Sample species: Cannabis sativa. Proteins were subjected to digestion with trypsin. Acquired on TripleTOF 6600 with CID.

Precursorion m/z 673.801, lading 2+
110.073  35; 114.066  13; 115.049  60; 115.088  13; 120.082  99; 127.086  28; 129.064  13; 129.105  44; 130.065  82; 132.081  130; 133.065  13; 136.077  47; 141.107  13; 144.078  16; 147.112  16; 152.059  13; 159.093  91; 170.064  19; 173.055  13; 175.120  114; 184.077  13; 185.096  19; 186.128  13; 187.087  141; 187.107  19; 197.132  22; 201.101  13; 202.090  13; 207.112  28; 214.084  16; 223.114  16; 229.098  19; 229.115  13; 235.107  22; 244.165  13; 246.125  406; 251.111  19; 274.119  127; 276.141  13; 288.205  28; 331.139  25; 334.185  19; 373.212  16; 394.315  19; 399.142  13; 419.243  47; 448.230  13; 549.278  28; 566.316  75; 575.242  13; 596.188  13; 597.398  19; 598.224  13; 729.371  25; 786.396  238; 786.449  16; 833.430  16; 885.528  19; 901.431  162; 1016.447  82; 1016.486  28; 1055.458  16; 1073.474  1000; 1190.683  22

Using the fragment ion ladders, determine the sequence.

In neutral form, the 2+ precursor at m/z 673.801 has a mass of 1345.587 Da.

Here is the y series, read from the C-terminus and starting from water plus a proton (19.018):
y1 175.120: +156.102 = R
y2 288.205: +113.085 = L/I
y3 419.243: +131.038 = M
y4 566.316: +147.073 = F
y5 729.371: +163.055 = Y
y6 786.396: +57.025 = G
y7 901.431: +115.035 = D
y8 1016.447: +115.016 = D
y9 1073.474: +57.027 = G
Between the last y ion and the whole peptide (MH+): 273.12 = a gap that could be S + W

b ladder, starting at 1.007 for a proton, read from the N-terminus:
b2 274.119: +273.112 = a gap that could be S + W
b3 331.139: +57.020 = G

From these steps alone: [273.112]GDDGYFMLR. I and L are not distinguished.

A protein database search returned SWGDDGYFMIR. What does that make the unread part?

The gap of 273.112 is SW, calculated 273.111.
Whole peptide: calculated 1345.576 Da, measured 1345.587.

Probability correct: 0.99
Ions assigned: 175.120: y_1+, 288.205: y_2+, 419.243: y_3+, 566.316: y_4+, 729.371: y_5+, 786.396: y_6+, 901.431: y_7+, 1016.447: y_8+, 1073.474: y_9+, 274.119: b_2+, 331.139: b_3+, 549.278: y_4-NH3+, 1055.458: y_9-H2O+, 246.125: a_2+, 173.055: GD internal, 120.082: imm. F, 136.077: imm. Y, 159.093: imm. W